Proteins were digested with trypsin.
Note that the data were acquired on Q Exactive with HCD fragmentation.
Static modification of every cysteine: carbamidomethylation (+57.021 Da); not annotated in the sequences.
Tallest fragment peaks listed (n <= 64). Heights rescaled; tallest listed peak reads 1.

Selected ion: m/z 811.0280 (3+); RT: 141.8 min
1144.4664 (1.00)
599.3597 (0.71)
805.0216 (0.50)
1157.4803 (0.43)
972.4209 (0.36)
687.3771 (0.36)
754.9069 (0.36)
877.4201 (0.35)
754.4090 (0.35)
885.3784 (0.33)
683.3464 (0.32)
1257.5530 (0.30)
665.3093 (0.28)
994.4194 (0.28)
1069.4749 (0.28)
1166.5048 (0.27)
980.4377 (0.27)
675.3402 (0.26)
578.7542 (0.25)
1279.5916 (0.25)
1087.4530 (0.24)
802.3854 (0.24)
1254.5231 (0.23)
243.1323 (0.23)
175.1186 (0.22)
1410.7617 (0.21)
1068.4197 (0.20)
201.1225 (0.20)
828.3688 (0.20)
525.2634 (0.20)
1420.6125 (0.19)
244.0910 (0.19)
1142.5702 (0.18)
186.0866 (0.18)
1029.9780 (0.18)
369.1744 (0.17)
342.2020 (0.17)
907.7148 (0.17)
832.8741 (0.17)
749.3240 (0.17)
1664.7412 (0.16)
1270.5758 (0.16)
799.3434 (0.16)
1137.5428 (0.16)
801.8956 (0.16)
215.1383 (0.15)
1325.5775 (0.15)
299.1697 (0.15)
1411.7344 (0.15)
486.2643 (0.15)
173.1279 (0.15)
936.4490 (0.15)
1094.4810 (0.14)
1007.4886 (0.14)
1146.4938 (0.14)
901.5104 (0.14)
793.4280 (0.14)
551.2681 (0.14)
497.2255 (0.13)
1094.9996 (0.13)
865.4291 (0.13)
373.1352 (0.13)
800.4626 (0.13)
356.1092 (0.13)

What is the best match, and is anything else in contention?
QDEVASHPFYIGDSGYNTDSTK - very high

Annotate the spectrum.
b_2 (244.09), b_3-NH3 (356.11), b_3 (373.14), b_9-H2O++ (497.23), y_5 (551.27), b_10-H2O++ (578.75), y_6 (665.31), b_7-H2O (749.32), parent-H2O+++ (805.02), y_7 (828.37), y_15++ (832.87), y_8 (885.38), y_9 (972.42), y_18++ (980.44), b_9-NH3 (994.42), y_19++ (1029.98), y_10 (1087.45), y_20++ (1094.48), y_11 (1144.47), b_10-NH3 (1157.48), y_12 (1257.55), b_11-NH3 (1270.58), y_13 (1420.61), y_15 (1664.74)